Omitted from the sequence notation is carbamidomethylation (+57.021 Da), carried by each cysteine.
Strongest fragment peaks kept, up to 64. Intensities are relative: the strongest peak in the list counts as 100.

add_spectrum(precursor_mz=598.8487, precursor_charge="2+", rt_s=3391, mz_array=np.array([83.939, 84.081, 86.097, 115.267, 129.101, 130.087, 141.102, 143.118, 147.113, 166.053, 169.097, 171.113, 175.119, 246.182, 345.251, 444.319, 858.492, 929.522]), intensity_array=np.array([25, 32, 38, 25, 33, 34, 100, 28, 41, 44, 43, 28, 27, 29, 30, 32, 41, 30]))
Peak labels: 147.113 y1; 246.182 y2; 345.251 y3; 444.319 y4; 858.492 y8; 929.522 y9; 171.113 b2; 129.101 y1-H2O; 130.087 y1-NH3; 143.118 a2; 141.102 int. AP-CO; 169.097 int. AP; 84.081 Imm-K-NH3; 86.097 Imm-L/I
Peptide call: VAPAGDEIVVVK
How sure: very strong
Mods: none | Chemical formula: C54H93N13O17 | Monoisotopic mass: 1195.6812 Da | Precursor mass error: +1.3 ppm | Matched intensity: 82% | Bonds covered: 7 of 11 | Observed mass: 1195.683 Da | Residues the ladder does not order: V1-A2, G5-I8

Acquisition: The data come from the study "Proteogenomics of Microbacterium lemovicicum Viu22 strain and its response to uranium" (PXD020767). The origin of the sample is Microbacterium sp. LEw-1055. The sample: strain: Viu22. Proteolytic enzyme: trypsin. The peptides were measured on Q Exactive HF.